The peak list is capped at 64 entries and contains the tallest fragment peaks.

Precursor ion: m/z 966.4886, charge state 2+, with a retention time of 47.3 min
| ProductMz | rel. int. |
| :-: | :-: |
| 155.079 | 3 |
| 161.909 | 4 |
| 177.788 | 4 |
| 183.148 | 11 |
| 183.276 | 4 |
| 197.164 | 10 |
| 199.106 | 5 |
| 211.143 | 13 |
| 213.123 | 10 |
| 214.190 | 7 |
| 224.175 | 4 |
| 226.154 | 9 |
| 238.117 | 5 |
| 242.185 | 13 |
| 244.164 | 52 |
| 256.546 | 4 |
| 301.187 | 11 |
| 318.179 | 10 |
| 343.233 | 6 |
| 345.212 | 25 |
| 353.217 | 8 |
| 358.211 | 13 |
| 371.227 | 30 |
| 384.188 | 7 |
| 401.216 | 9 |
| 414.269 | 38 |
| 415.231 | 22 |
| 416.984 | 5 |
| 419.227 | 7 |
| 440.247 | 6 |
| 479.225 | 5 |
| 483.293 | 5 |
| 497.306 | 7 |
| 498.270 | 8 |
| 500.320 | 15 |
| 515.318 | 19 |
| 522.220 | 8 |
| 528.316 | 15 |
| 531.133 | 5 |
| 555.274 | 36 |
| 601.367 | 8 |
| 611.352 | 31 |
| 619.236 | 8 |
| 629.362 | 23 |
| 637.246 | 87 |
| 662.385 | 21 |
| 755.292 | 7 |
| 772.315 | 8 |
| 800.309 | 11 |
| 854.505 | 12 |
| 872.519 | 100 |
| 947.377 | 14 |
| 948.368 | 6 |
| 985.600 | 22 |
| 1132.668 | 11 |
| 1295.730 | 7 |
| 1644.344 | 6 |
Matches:
1) KIEC(+47.98)DYFIPLFGLTPK (0.90)
Chemical formula: C91H138N18O26S
Calculated monoisotopic mass: 1930.9750 Da
Matched intensity: 71%
Backbone bonds with an ion: 11 of 15
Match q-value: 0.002
Order not fixed by the main ion series: K1-I2, P9-L10, G12-L13, P15-K16
What each peak is:
183.15 internal-IP-CO
199.11 internal-TP
211.14 internal-IP
214.19 a2
224.18 b2-H2O
226.15 y2-H2O
242.19 b2
244.16 y2
318.18 internal-LFG
343.23 a3
345.21 y3
353.22 b3-H2O
358.21 internal-FIP
371.23 b3
415.23 internal-PLFG
419.23 internal-FGLT
497.31 y5-H2O
515.32 y5
522.22 b4
528.32 internal-PLFGL
619.24 b5-H2O
629.36 internal-PLFGLT
637.25 b5
662.39 y6
772.32 a6
800.31 b6
854.51 y8-H2O
872.52 y8
947.38 b7
985.60 y9
1132.67 y10
1295.73 y11

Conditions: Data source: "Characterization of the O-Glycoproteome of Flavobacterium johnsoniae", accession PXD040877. The sample originates from Flavobacterium johnsoniae UW101. Sample details: strain: UW101; material: soluble fraction; extract: SDS-PAGE gel bands, trypsin digest. The proteins underwent trypsin digestion. Instrument = Orbitrap Fusion Lumos.